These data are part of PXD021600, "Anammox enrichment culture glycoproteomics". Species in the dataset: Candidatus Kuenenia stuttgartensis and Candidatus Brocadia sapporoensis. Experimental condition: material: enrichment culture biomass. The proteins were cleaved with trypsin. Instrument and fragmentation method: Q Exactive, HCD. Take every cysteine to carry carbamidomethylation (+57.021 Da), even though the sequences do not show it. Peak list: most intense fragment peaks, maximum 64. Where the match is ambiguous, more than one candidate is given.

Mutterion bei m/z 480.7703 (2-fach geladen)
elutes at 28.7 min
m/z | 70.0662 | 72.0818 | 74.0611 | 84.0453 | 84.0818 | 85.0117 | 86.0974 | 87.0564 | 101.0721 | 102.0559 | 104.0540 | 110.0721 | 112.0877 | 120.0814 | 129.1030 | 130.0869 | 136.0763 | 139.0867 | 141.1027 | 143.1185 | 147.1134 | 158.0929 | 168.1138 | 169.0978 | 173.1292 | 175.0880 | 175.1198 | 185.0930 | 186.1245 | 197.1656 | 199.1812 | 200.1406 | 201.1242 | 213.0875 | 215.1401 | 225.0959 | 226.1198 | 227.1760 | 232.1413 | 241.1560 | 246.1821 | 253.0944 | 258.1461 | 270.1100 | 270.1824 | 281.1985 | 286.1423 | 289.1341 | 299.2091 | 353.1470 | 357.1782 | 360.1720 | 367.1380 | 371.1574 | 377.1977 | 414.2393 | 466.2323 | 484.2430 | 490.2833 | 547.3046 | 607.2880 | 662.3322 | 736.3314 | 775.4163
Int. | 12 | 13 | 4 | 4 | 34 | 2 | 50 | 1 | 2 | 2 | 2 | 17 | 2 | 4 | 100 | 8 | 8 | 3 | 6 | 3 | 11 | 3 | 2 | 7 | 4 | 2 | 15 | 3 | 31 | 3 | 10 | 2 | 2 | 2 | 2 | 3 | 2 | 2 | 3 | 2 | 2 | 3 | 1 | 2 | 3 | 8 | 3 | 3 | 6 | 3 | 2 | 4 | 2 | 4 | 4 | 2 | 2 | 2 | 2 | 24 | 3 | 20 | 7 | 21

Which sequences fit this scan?
GKLDGLAMR
Estimated confidence: confident, 99%
Alternative assignments: none close

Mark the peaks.
86.0974: Imm-L/I, 84.0818: Imm-K-NH3, 186.1245: b(2), 547.3046: y(5), 775.4163: y(7), 662.3322: y(6), 175.1198: y(1), 281.1985: b(3)-H2O, 169.0978: b(2)-NH3, 299.2091: b(3), 360.1720: y(3)-NH3, 377.1977: y(3), 289.1341: y(2)-NH3, 158.0929: y(1)-NH3, 286.1423: int LDG, 104.0540: Imm-M, 112.0877: Imm-R-NH3, 357.1782: int DGLA, 168.1138: b(2)-H2O, 414.2393: b(4), 490.2833: y(4)

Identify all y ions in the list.
y1, y3, y4, y5, y6 and y7.

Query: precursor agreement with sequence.
The deviation from the calculated m/z of 480.7684 is +4.0 ppm.

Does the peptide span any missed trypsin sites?
Missed cleavages: 1; C-terminal to K2.

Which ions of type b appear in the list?
b2, b3 and b4.